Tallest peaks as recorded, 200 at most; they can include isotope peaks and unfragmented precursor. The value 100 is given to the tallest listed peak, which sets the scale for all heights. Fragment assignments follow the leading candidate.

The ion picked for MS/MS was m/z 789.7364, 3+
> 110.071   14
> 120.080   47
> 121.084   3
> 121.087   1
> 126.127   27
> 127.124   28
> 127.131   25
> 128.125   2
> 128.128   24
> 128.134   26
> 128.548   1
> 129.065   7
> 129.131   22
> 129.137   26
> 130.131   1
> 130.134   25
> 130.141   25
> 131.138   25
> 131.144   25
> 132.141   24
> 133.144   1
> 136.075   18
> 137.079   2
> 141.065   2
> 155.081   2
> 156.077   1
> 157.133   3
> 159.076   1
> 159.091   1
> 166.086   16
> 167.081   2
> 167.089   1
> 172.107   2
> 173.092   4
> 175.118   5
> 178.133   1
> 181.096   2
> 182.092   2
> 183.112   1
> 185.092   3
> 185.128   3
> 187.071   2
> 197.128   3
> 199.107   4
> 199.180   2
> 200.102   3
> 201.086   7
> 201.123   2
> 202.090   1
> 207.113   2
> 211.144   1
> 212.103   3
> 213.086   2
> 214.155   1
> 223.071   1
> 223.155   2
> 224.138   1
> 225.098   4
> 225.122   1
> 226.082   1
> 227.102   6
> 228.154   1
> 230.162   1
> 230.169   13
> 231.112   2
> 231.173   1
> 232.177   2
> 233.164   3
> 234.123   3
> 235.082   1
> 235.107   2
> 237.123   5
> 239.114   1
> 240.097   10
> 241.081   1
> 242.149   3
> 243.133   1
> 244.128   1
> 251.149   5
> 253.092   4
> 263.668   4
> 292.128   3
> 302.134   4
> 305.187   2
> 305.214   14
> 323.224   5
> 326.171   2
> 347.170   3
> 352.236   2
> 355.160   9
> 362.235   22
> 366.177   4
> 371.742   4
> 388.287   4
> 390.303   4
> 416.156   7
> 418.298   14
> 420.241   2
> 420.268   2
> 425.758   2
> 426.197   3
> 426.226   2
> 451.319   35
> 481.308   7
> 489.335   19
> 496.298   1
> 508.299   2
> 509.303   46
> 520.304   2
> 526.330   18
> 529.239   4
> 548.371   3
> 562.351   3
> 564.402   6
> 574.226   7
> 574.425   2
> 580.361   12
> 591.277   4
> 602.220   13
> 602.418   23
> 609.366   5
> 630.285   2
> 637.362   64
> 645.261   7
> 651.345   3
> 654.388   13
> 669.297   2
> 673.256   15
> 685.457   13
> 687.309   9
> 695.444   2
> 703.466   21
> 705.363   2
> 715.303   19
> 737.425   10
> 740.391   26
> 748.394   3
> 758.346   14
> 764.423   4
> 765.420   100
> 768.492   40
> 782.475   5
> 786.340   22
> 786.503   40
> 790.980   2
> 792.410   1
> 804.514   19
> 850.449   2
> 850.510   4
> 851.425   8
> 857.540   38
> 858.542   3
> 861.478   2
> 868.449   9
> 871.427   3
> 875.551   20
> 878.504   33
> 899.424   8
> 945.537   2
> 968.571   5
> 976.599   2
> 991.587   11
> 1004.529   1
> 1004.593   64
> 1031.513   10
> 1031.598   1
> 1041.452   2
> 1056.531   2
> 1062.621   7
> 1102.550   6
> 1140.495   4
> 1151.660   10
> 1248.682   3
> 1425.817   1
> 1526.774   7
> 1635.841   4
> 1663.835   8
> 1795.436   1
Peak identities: 166.09 is y(1) | 237.12 is y(2) | 591.28 is y(5) | 362.24 is b(1) | 509.30 is b(2) | 637.36 is b(3) | 765.42 is b(4) | 878.50 is b(5) | 991.59 is b(6) | 1062.62 is b(7) | 1248.68 is b(9) | 1526.77 is b(11) | 1663.84 is b(12) | 347.17 is y(3)-18 | 748.39 is b(4)-17 | 861.48 is b(5)-17 | 481.31 is a(2) | 609.37 is a(3) | 737.43 is a(4) | 850.51 is a(5) | 1635.84 is a(12) | 242.15 is internal-LAG | 355.16 is internal-PEQ | 366.18 is internal-DHL | 416.16 is internal-YDH | 426.20 is internal-PEQA | 529.24 is internal-YDHL | 110.07 is Imm-H | 120.08 is Imm-F | 136.08 is Imm-Y | 305.21 is tag ion | 126.13 is tag reporter | 127.12 is tag reporter | 127.13 is tag reporter | 128.13 is tag reporter | 128.13 is tag reporter | 128.13 is tag reporter | 129.13 is tag reporter | 129.14 is tag reporter | 130.13 is tag reporter | 130.13 is tag reporter | 130.14 is tag reporter | 131.14 is tag reporter | 131.14 is tag reporter | 132.14 is tag reporter | 133.14 is tag reporter | 121.08 is Imm-F iso1 | 137.08 is Imm-Y iso1 | 167.09 is y(1) iso1
Ranked matches:
* (tmtpro)-GFQQILAGEYDHLPEQAF (99%)
Elemental formula: C103[13C]7H160N24[15N]2O32
Cleavages seen: 13 of 17
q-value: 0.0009
From protein: ATP synthase F(1) complex catalytic subunit beta, mitochondrial (Atp5f1b, P56480)
Location: 490-507
Peptide ends: one end was not made by the enzyme
Residues whose order the peaks leave open: G8-E9, Y10-D11, P14-Q16

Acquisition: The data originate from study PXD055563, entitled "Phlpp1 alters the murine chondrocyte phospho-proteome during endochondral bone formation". Organism of origin: Mus musculus. Sample conditions: material: chondrocytes; extract: total protein (unenriched); fraction: 02. Digest: trypsin. Spectra from Orbitrap Fusion Lumos.